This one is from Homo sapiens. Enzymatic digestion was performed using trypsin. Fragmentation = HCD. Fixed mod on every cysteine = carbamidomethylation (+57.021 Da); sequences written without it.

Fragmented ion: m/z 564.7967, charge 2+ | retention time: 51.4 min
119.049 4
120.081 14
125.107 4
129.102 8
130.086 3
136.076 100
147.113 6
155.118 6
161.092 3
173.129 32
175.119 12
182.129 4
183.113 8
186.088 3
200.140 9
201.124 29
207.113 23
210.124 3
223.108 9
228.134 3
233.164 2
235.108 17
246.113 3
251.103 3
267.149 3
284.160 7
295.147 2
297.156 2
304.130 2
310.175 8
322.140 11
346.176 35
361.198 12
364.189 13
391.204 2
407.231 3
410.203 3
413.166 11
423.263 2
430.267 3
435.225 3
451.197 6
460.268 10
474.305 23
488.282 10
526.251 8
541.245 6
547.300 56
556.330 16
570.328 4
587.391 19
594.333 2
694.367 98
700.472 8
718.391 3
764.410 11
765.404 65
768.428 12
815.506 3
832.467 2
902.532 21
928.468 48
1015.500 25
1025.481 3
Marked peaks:
mz,ion
120.081,immonium F
136.076,immonium Y
173.129,a2
175.119,y1
183.113,b2-H2O
201.124,b2
207.113,int(YA-CO)
223.108,int(SY-CO)
235.108,int(YA)
251.103,int(SY)
304.130,int(SYA-H2O)
322.140,int(SYA)
346.176,b3-H2O
361.198,y2
364.189,b3
407.231,a4
435.225,b4
460.268,y3
547.300,y4
694.367,y5
765.404,y6
928.468,y7
1015.500,y8
Top candidate: LSYAFSVWR [near certain, 99%]
PTMs: none | Elemental formula: C55H77N13O13 | Precursor mass error: +2.2 ppm | Explained intensity: 71% | Cleavages seen: 8 of 8 | Precursor neutral mass: 1127.579 Da